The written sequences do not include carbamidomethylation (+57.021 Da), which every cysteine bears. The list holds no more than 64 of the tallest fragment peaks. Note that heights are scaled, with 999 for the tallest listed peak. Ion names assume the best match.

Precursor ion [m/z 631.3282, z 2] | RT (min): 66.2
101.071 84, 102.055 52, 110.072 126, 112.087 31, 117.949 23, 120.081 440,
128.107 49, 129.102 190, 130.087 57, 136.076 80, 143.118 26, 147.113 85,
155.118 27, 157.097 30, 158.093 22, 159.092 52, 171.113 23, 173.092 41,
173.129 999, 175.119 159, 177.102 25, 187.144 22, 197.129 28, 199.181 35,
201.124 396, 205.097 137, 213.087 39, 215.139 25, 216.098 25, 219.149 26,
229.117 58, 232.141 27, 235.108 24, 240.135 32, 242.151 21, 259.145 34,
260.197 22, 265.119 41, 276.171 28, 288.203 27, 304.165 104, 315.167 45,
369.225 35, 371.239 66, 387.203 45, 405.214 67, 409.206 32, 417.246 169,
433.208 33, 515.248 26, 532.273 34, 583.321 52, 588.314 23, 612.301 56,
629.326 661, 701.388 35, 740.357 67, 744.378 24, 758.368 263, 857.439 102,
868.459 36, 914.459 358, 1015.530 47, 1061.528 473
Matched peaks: 173.129 [a2], 629.326 [y5], 1061.528 [y9], 120.081 [imm(F)], 201.124 [b2], 914.459 [y8], 758.368 [y6], 129.102 [GV-28 internal], 417.246 [y3], 175.119 [y1], 205.097 [FG internal], 304.165 [y2], 857.439 [y7], 405.214 [b4], 740.357 [y6-18], 229.117 [VE internal], 612.301 [y5-17], 102.055 [imm(E)], 387.203 [b4-18], 315.167 [y5^2], 213.087 [PD internal], 532.273 [y4], 433.208 [FGVE internal], 112.087 [imm(R-17)], 157.097 [GV internal], 515.248 [y4-17], 177.102 [FG-28 internal], 158.093 [y1-17]
Candidate: TVFGVEPDLT[Formyl]R [85%]
Cleavages seen: 9 of 10
Species: Homo sapiens

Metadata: Material from Homo sapiens was analysed. Digestion: trypsin. MS instrument: Q Exactive Plus | fragmentation: HCD.